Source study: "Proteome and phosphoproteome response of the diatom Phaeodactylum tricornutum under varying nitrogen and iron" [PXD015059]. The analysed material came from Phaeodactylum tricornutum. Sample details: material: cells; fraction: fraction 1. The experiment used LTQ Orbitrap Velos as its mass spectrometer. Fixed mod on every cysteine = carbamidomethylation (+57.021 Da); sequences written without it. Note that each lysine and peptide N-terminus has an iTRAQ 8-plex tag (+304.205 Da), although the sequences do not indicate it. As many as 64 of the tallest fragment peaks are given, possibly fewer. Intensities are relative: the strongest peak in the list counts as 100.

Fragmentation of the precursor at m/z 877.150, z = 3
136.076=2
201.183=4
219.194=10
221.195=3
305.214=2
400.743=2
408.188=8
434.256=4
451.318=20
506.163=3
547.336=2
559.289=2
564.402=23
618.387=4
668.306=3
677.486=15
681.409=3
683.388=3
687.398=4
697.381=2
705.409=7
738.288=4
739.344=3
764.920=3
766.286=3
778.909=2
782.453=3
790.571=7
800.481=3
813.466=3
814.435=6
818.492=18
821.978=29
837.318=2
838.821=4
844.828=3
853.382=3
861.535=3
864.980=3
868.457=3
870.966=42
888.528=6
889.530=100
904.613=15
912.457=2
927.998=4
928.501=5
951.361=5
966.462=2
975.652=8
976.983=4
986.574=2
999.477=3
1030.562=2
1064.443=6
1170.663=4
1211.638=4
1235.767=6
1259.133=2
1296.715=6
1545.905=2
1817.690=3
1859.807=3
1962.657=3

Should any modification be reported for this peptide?
Yes, the peptide has phosphorylation on S11.

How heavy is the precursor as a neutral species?
Take the m/z, subtract 1.00728, multiply what remains by 3, and you get 2628.428 Da.

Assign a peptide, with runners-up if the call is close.
ELGTLAPPSGS[+79.9663]PYANLLLK 98%

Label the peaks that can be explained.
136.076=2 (imm Y)
201.183=4 (?)
219.194=10 (?)
221.195=3 (?)
305.214=2 (intact tag)
400.743=2 (?)
408.188=8 (?)
434.256=4 (b1)
451.318=20 (y1)
506.163=3 (int PPSGS[+79.9663])
547.336=2 (b2)
559.289=2 (int PYANL)
564.402=23 (y2)
618.387=4 (y8^2)
668.306=3 (?)
677.486=15 (y3)
681.409=3 (y10-H3PO4^2)
683.388=3 (?)
687.398=4 (b4-H2O)
697.381=2 (?)
705.409=7 (b4)
738.288=4 (?)
739.344=3 (?)
764.920=3 (?)
766.286=3 (?)
778.909=2 (?)
782.453=3 (?)
790.571=7 (y4)
800.481=3 (b5-H2O)
813.466=3 (?)
814.435=6 (?)
818.492=18 (b5)
821.978=29 (y13-H3PO4^2)
837.318=2 (?)
838.821=4 (?)
844.828=3 (?)
853.382=3 (?)
861.535=3 (a6)
864.980=3 (?)
868.457=3 (?)
870.966=42 (y13^2)
888.528=6 (?)
889.530=100 (b6)
904.613=15 (y5)
912.457=2 (?)
927.998=4 (?)
928.501=5 (?)
951.361=5 (?)
966.462=2 (?)
975.652=8 (y6)
976.983=4 (?)
986.574=2 (b7)
999.477=3 (?)
1030.562=2 (?)
1064.443=6 (?)
1170.663=4 (b9)
1211.638=4 (?)
1235.767=6 (y8)
1259.133=2 (?)
1296.715=6 (b11-H3PO4)
1545.905=2 (y12-H3PO4)
1817.690=3 (?)
1859.807=3 (?)
1962.657=3 (?)